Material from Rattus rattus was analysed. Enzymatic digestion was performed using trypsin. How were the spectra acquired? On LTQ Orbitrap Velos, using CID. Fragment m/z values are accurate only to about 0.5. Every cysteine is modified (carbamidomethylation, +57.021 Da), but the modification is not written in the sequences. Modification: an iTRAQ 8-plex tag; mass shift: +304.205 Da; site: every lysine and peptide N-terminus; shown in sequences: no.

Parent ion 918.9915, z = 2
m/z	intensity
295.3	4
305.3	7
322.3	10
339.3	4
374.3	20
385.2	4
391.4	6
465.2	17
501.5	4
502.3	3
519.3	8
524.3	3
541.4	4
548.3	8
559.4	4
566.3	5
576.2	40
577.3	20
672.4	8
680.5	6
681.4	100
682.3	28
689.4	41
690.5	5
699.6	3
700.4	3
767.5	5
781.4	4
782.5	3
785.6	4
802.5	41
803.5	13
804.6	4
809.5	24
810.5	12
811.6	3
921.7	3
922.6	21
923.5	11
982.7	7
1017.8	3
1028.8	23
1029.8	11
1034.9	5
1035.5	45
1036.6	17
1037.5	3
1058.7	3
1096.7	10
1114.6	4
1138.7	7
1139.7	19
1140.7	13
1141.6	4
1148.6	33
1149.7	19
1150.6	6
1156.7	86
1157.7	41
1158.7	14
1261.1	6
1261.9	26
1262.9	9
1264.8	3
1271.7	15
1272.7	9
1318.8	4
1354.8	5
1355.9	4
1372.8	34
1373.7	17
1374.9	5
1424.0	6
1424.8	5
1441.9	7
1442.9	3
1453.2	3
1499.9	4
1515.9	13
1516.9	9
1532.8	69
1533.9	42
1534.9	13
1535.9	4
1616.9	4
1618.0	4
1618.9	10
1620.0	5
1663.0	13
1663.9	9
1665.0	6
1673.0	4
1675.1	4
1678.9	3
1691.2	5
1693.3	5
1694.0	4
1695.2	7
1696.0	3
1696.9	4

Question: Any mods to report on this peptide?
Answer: No, nothing to report.

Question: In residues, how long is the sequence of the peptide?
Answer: 13 amino acid residues.

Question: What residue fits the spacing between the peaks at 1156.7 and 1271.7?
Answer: The interval measures 115.0 and matches aspartate (D), residue mass 115.0.

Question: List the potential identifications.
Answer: CTDQLLLLGQTDR
Match probability: 0.99
Other candidates: none found

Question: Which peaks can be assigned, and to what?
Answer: 391.4 = y3 +TDR, 519.3 = y4 +Q, 576.2 = y5 +G, 689.4 = y6 +L, 802.5 = y7 +L, 1028.8 = y9 +LL, 1156.7 = y10 +Q, 1271.7 = y11 +D, 1372.8 = y12 +T, 465.2 = b1 +C, 566.3 = b2 +T, 681.4 = b3 +D, 809.5 = b4 +Q, 922.6 = b5 +L, 1035.5 = b6 +L, 1148.6 = b7 +L, 1261.9 = b8 +L, 1318.8 = b9 +G, 1663.0 = b12 +QTD, 374.3 = y3-NH3, 672.4 = y6-NH3, 1138.7 = y10-H2O, 1139.7 = y10-NH3, 1354.8 = y12-H2O, 548.3 = b2-H2O, 781.4 = a4, 577.3 = y5 13C, 682.3 = b3 13C, 690.5 = y6 13C, 803.5 = y7 13C, 810.5 = b4 13C, 923.5 = b5 13C, 1029.8 = y9 13C, 1036.6 = b6 13C, 1140.7 = y10-NH3 13C, 1149.7 = b7 13C, 1157.7 = y10 13C, 1262.9 = b8 13C, 1272.7 = y11 13C, 1355.9 = y12-H2O 13C, 1373.7 = y12 13C, 1663.9 = b12 13C